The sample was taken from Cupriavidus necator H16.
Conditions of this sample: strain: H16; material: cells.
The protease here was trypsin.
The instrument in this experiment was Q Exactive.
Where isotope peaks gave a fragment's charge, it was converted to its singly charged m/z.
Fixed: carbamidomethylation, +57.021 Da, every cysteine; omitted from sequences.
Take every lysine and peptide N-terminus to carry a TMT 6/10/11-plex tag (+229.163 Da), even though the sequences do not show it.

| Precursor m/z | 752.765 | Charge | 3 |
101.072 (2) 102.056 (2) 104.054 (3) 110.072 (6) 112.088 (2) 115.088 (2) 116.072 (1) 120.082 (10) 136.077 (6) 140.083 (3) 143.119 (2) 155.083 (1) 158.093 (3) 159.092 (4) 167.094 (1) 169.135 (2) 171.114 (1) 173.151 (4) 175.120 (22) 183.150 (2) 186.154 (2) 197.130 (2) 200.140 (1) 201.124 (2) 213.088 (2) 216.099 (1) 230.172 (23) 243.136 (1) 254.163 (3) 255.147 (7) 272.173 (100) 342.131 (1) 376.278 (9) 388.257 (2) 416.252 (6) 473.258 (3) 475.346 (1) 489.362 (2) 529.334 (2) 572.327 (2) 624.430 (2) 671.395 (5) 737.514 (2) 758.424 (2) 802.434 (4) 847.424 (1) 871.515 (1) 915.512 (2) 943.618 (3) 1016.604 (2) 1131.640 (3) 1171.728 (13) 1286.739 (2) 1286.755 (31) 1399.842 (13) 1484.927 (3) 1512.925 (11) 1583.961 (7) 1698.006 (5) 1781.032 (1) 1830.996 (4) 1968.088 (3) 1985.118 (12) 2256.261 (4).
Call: WIGKLDDLLANTADPR
Confidence in the match: high
Explained intensity: 72%; Cleavages seen: 11 of 15; Residues whose order the peaks leave open: G3-K4, L5-D6, T12-D14
Peak assignments: 272.173 = y2 | 1286.755 = b7 | 230.172 = whole tag | 175.120 = y1 | 1399.842 = b8 | 1171.728 = b6 | 1985.118 = b14 | 1512.925 = b9 | 1583.961 = b10 | 255.147 = y2-NH3 | 416.252 = b1 | 1698.006 = b11 | 159.092 = imm W | 1968.088 = b14-NH3 | 158.093 = y1-NH3 | 1484.927 = a9 | 254.163 = y2-H2O | 943.618 = b4 | 529.334 = b2 | 112.088 = imm R-NH3 | 213.088 = DP internal | 143.119 = IG-CO internal | 388.257 = a1 | 1781.032 = b12-H2O | 216.099 = NT internal | 171.114 = IG internal